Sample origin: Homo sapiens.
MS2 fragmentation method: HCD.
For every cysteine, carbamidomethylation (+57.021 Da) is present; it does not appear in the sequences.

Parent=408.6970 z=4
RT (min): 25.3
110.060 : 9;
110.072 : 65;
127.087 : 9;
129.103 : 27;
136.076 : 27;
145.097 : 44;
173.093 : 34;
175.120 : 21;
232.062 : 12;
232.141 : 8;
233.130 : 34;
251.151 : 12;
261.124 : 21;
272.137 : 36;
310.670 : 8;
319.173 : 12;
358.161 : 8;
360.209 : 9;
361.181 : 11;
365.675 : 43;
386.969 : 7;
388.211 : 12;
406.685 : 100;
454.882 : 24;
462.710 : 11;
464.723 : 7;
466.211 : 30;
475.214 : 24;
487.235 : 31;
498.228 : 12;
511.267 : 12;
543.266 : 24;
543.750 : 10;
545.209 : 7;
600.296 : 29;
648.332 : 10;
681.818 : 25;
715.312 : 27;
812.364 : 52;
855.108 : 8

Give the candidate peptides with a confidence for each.
* ATPYLHHPGDSHSGR [99%]

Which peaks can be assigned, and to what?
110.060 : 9 unknown;
110.072 : 65 imm. H;
127.087 : 9 unknown;
129.103 : 27 unknown;
136.076 : 27 imm. Y;
145.097 : 44 a2+;
173.093 : 34 b2+;
175.120 : 21 y1+;
232.062 : 12 unknown;
232.141 : 8 y2+;
233.130 : 34 int. PY-CO;
251.151 : 12 int. LH;
261.124 : 21 int. PY;
272.137 : 36 y5++;
310.670 : 8 unknown;
319.173 : 12 y3+;
358.161 : 8 y7++;
360.209 : 9 unknown;
361.181 : 11 unknown;
365.675 : 43 y13++++;
386.969 : 7 unknown;
388.211 : 12 int. LHH;
406.685 : 100 y8++;
454.882 : 24 y12+++;
462.710 : 11 unknown;
464.723 : 7 unknown;
466.211 : 30 y9-H2O++;
475.214 : 24 y9++;
487.235 : 31 y13+++;
498.228 : 12 unknown;
511.267 : 12 int. PYLH;
543.266 : 24 y5+;
543.750 : 10 y10++;
545.209 : 7 unknown;
600.296 : 29 y11++;
648.332 : 10 unknown;
681.818 : 25 y12++;
715.312 : 27 y7+;
812.364 : 52 y8+;
855.108 : 8 unknown